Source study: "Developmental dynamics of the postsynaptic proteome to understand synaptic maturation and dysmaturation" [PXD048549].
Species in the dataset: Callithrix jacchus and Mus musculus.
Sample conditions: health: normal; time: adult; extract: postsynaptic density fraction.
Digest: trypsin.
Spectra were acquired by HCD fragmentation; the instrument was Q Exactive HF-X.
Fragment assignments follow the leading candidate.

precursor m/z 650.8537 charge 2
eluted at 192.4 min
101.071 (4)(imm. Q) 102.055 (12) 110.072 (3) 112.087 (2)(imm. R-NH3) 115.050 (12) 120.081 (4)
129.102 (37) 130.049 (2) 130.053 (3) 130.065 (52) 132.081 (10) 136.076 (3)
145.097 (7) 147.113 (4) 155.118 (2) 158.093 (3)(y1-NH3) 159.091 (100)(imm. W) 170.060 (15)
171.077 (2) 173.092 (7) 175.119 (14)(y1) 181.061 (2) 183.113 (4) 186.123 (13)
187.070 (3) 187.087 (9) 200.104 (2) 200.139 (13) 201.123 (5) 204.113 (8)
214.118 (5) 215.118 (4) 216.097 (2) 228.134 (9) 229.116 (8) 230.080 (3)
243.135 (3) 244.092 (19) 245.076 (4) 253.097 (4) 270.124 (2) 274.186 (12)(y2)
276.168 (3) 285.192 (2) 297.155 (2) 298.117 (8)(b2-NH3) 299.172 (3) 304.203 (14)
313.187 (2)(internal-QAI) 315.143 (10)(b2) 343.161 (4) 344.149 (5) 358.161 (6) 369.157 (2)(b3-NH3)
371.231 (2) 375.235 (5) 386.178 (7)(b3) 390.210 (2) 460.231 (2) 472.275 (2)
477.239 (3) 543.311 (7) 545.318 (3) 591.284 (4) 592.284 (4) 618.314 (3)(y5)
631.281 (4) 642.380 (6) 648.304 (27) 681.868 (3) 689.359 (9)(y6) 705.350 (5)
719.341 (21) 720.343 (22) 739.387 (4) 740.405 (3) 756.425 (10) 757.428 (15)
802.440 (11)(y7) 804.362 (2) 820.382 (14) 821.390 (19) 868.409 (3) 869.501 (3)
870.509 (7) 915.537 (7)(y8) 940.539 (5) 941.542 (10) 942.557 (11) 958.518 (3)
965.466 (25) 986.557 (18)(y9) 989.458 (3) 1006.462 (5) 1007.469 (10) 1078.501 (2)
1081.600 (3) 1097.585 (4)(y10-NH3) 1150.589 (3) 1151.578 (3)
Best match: WQAILAQTDVR 99%
PTMs: none
Chemical formula: C58H93N17O17
Calculated monoisotopic mass: 1299.6935 Da
Share of listed intensity explained: 26%
Bond coverage: 7 of 10
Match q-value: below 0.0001
Protein: Plectin (PLEC, A0A5F4WBT7)
Neutral mass: 1299.693 Da
Stretches of unproven order: W1-Q2, Q7-D9